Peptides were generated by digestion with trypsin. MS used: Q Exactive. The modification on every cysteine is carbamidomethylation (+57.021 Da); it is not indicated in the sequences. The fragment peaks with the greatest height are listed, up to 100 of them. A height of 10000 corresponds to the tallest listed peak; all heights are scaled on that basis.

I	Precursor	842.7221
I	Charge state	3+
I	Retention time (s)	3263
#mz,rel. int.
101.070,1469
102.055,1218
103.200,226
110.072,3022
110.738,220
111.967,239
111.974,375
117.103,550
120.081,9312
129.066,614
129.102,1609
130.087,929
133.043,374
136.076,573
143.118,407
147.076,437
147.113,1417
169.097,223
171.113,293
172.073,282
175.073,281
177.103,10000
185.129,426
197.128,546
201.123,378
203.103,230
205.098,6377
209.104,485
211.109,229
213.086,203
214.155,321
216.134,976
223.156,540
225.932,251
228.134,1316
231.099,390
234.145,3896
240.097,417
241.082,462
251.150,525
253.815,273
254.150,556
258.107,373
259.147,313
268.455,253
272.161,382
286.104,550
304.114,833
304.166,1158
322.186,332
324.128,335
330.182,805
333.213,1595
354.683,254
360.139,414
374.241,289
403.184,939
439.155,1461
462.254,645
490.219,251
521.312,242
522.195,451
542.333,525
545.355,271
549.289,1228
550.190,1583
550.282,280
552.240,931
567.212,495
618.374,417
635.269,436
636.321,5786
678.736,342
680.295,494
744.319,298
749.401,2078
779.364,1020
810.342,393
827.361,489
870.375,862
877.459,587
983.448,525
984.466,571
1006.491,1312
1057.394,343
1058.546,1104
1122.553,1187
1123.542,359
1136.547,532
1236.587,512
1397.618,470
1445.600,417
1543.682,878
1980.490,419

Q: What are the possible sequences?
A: GFVQDDAHIFCTEEQISSEVSK - 0.99

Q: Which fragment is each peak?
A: 101.07 immonium Q, 102.06 immonium E, 110.07 immonium H, 120.08 immonium F, 129.10 y1-H2O, 130.09 y1-NH3, 133.04 immonium C(cam), 147.08 internal SS-CO, 147.11 y1, 175.07 internal SS, 177.10 a2, 201.12 internal IS, 203.10 internal TE-CO, 205.10 b2, 209.10 internal AH, 213.09 internal TE-H2O, 216.13 y2-H2O, 223.16 internal HI-CO, 228.13 internal VQ, 231.10 internal TE, 234.15 y2, 240.10 internal EQ-H2O, 251.15 internal HI, 258.11 internal EQ, 286.10 internal SSE-H2O, 304.11 internal SSE, 304.17 b3, 322.19 internal AHI, 324.13 internal DAH, 333.21 y3, 360.14 internal TEE, 403.18 internal SSEV, 439.16 internal DDAH, 462.25 y4, 549.29 y5, 636.32 y6, 749.40 y7, 870.38 b8, 877.46 y8, 983.45 b9, 1006.49 y9, 1236.59 y11, 1543.68 y13